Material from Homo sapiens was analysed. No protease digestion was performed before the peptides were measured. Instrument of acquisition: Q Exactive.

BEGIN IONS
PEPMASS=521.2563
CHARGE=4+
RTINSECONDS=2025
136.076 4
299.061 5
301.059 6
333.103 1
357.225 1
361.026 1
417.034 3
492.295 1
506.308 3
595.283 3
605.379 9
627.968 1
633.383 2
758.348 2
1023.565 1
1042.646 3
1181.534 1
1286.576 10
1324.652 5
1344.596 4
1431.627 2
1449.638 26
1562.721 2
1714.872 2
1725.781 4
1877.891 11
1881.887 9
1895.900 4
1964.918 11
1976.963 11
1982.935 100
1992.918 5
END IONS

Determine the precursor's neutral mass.
2080.996 Da, found by subtracting 1.00728 from the m/z and multiplying the difference by 4.

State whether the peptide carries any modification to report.
No, there is none to report.

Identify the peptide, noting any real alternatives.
{"VTRYIYNREEYARFDS": "99%"}

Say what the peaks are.
y5 (595.28); y6 (758.35); y10 (1286.58); y11 (1449.64); y12 (1562.72); y13 (1725.78); y14 (1881.89); y14(3+) (627.97); y15 (1982.94); b3 (357.23); b10 (1324.65); b13 (1714.87); b15 (1976.96); y11-18 (1431.63); y15-18 (1964.92); Y immonium (136.08)

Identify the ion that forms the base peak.
m/z 1982.935, ion y15, the last 15 residues (TRYIYNREEYARFDS), charge 1+.

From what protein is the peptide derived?
HLA class II histocompatibility antigen, DQ beta 1 chain (HLA-DQB1, P01920), residues 59 to 74.

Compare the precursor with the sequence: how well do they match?
m/z (calc) = 521.2564; error = -0.3 ppm.

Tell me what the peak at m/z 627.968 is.
That's y14(3+) at m/z 627.968, in other words the last 14 residues (RYIYNREEYARFDS), charge 3+.